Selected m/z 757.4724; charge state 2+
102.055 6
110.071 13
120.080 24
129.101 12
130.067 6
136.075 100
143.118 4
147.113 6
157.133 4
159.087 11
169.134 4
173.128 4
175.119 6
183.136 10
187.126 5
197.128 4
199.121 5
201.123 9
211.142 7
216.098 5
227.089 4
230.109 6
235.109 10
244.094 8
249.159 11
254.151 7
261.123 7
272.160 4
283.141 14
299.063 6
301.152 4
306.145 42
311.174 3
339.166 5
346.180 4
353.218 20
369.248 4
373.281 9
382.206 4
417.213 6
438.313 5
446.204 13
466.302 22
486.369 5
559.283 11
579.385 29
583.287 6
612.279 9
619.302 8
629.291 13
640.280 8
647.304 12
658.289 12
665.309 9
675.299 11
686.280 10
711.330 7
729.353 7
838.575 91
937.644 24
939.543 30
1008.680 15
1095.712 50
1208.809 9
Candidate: AAYLSAVPIAAILIK, firm
Modifications: none | Formula: C73H124N16O18 | Share of listed intensity explained: 58% | Backbone bonds with an ion: 8 of 14
What each peak is:
136.075,imm Y
838.575,y8
1095.712,y11
306.145,b3
579.385,internal PIAAIL
937.644,y9
466.302,internal PIAAI
353.218,internal PIAA
1008.680,y10
129.101,y1-H2O
559.283,b6-H2O
235.109,internal AY
201.123,internal LS
373.281,y3
254.151,internal LSA-H2O
147.113,y1
486.369,y4
173.128,internal LS-CO
369.248,internal IAAI
197.128,internal VP
272.160,internal LSA
169.134,internal VP-CO

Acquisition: Digestion protease: trypsin.